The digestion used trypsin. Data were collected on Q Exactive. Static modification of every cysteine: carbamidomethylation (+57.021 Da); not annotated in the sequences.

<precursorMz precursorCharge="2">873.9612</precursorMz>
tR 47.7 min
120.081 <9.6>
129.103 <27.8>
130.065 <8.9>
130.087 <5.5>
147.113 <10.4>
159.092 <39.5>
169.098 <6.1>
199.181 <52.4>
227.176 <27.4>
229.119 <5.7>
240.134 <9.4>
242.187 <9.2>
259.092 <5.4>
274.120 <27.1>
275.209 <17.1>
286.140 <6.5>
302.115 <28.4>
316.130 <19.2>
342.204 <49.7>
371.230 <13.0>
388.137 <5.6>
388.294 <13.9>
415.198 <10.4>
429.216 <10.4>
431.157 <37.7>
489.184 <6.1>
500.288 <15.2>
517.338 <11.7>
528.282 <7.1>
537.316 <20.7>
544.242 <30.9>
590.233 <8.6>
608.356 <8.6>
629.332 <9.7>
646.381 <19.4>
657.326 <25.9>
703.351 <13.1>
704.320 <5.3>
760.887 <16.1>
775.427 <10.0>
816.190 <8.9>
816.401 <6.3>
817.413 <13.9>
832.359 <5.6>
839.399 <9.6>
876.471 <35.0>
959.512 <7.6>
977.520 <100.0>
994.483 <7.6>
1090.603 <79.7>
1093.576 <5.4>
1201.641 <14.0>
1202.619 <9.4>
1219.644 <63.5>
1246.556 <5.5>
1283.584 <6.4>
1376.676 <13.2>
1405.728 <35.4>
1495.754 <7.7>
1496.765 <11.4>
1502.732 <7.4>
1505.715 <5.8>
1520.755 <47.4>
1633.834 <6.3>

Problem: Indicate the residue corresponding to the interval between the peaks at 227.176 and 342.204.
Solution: gap=115.028; residue=aspartate (D); residue mass=115.027

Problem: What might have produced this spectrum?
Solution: ILDWEITTEEELKK
Estimated confidence: 0.99

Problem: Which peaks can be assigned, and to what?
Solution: y1-H2O = 129.103, y1-NH3 = 130.087, y1 = 147.113, immonium W = 159.092, a2 = 199.181, b2 = 227.176, internal LD = 229.119, internal LK = 242.187, internal EE = 259.092, internal DW-CO = 274.120, y2 = 275.209, internal DW = 302.115, internal WE = 316.130, b3 = 342.204, internal ELK = 371.230, internal EEE = 388.137, y3 = 388.294, internal LDW = 415.198, internal WEI = 429.216, internal DWE = 431.157, internal TEEE = 489.184, a4 = 500.288, y4 = 517.338, b4 = 528.282, internal LDWE = 544.242, a5 = 629.332, y5 = 646.381, b5 = 657.326, y12²⁺ = 760.887, y6 = 775.427, y7 = 876.471, y8-H2O = 959.512, y8 = 977.520, y9 = 1090.603, y10-H2O = 1201.641, y10-NH3 = 1202.619, y10 = 1219.644, y11 = 1405.728, y12-H2O = 1502.732, y12 = 1520.755, y13 = 1633.834

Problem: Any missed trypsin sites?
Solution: The peptide has 1, after K13.

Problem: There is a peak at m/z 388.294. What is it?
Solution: m/z 388.294 is y3: the last 3 residues (LKK), charge 1+.

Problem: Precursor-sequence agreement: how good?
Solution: Against the calculated m/z of 873.9616, the error is -0.5 ppm.

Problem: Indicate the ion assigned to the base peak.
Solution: m/z 977.520 corresponds to y8, i.e. the last 8 residues (TTEEELKK), charge 1+.